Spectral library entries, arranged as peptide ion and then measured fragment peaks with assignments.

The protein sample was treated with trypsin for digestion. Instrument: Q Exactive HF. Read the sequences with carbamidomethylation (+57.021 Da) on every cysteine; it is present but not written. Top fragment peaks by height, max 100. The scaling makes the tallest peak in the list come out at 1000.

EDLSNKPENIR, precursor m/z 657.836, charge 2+
175.119; 78 y1 / 199.070; 47 / 201.123; 37 internal-LS / 226.117; 65 / 227.066; 61 b2-H2O / 245.077; 252 b2 /
313.150; 40 / 340.148; 49 b3-H2O / 341.145; 44 internal-PEN / 358.160; 40 b3 / 479.256; 53 y8 2+ / 502.853; 48 /
535.805; 63 y9 2+ / 593.326; 47 / 628.339; 1000 y5 / 648.832; 64 precursor-H2O 2+ / 649.327; 67 precursor-NH3 2+ / 748.309; 53 /
756.437; 133 y6 / 870.481; 145 y7 / 957.513; 180 y8
Reliability: 99%

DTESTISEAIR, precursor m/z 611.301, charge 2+
153.065; 48 / 159.076; 67 / 163.836; 41 / 169.133; 74 / 171.077; 74 / 175.119; 397 y1 /
187.071; 96 / 187.144; 80 / 189.087; 467 a2 / 199.071; 803 b2-H2O / 213.086; 75 internal-TE-H2O / 217.081; 337 b2 /
231.096; 67 internal-TE / 233.131; 123 / 288.120; 68 internal-SEA / 300.119; 103 / 303.213; 85 / 316.115; 67 /
328.112; 400 b3-H2O / 346.123; 84 b3 / 359.238; 317 y3 / 415.142; 68 b4-H2O / 480.169; 65 / 488.289; 84 /
498.183; 71 / 575.314; 1000 y5 / 602.338; 82 / 688.392; 685 y6 / 789.451; 446 y7 / 794.419; 269 /
840.449; 109 / 876.476; 830 y8 / 1005.517; 356 y9
Reliability: 99%

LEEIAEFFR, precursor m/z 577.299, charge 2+
175.118; 118 y1 / 201.087; 77 internal-AE / 215.138; 1000 a2 / 243.133; 708 b2 / 305.161; 131 y2-NH3 / 314.170; 77 internal-EIA /
372.175; 97 b3 / 469.256; 305 y3 / 598.297; 231 y4 / 669.330; 875 y5 / 782.412; 636 y6 / 783.429; 106 /
911.458; 746 y7 / 1040.504; 133 y8 / 1041.512; 241
Reliability: 99%

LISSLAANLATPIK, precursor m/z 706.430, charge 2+
171.111; 21 internal-TP-CO / 173.092; 23 internal-AT / 173.128; 48 internal-IS-CO / 175.118; 84 / 181.061; 33 / 183.149; 50 internal-PI-CO /
186.086; 19 internal-AN / 191.118; 19 / 199.071; 23 / 199.107; 18 internal-TP / 199.180; 1000 a2 / 201.123; 89 internal-IS /
211.144; 85 internal-PI / 216.097; 144 / 227.174; 408 b2 / 252.132; 29 internal-ATP-H2O / 257.122; 24 internal-AAN / 260.195; 44 y2 /
270.144; 189 internal-ATP / 288.154; 88 internal-ISS / 296.196; 30 b3-H2O / 299.170; 28 internal-ANL / 314.208; 46 b3 / 341.181; 44 /
357.249; 564 y3 / 359.190; 105 internal-SSLA / 365.217; 90 / 370.207; 33 internal-LAAN / 383.226; 146 b4-H2O / 401.238; 76 b4 /
412.217; 24 / 440.284; 37 y4-H2O / 458.296; 382 y4 / 472.271; 27 / 486.324; 75 / 511.323; 31 y5-H2O /
519.287; 240 / 529.332; 125 y5 / 634.313; 138 / 642.419; 40 y6 / 657.359; 29 / 749.032; 34 /
756.460; 130 y7 / 781.383; 197 / 827.495; 291 y8 / 829.453; 28 / 852.421; 246 / 882.690; 31 /
898.532; 501 y9 / 1008.505; 45 / 1011.615; 101 y10 / 1098.643; 135 y11 / 1167.670; 36 y12-H2O / 1185.679; 578 y12
Reliability: 99%